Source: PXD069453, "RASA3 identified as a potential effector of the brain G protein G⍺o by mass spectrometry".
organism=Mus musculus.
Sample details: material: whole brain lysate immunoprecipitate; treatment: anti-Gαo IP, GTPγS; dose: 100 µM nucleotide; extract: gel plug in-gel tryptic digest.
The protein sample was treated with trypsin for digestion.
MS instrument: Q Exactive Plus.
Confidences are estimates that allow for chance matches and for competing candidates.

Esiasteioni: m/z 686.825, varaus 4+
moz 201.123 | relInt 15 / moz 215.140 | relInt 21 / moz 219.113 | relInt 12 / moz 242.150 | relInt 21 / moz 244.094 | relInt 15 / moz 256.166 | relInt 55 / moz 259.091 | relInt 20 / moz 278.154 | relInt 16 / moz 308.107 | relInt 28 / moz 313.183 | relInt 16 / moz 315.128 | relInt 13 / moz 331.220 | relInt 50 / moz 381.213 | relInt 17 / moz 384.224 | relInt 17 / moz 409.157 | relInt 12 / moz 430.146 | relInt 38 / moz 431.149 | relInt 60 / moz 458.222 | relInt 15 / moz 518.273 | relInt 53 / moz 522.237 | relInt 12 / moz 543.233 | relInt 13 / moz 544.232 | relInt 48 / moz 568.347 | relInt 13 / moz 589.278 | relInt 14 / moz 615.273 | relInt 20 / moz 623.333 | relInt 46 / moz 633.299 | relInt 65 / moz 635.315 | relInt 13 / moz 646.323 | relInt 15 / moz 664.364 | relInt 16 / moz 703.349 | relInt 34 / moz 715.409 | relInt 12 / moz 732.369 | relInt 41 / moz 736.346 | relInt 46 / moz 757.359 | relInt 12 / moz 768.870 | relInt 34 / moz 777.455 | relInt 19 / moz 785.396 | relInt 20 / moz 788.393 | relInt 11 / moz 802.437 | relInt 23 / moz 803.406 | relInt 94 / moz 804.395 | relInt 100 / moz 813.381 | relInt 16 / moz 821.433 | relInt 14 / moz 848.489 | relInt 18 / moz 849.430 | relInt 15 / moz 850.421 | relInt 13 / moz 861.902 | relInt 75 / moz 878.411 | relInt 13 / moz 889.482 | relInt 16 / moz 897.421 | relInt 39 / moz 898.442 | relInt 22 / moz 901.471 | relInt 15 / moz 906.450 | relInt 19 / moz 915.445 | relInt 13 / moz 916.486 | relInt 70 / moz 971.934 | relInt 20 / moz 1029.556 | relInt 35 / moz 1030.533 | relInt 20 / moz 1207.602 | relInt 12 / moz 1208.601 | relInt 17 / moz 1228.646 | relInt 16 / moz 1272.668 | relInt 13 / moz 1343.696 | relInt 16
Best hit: FC[+57.0215]TLLGGTTADAMC[+57.0215]PILEFEADRR
Estimated confidence: 99%
Modifications: carbamidomethylation on C2 and carbamidomethylation on C14
Formula: C117H186N32O38S3
Monoisotopic mass: 2743.2768 Da
Explained intensity: 31%
Cleavages seen: 14 of 23
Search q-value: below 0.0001
From protein: V-type proton ATPase subunit d 1 (Atp6v0d1, P51863)
Order taken from the database: F1-C2, G6-T8, P15-I16, L17-F19, E20-D22
Fragment assignments:
- 804.395: y13^2
- 861.902: y14^2
- 518.273: y8^2
- 331.220: y2
- 623.333: y10^2
- 897.421: y15^2
- 768.870: y12^2
- 703.349: y11^2
- 308.107: b2
- 1228.646: y10-NH3
- 646.323: y5
- 635.315: b5
- 850.421: b8
- 522.237: b4
- 409.157: b3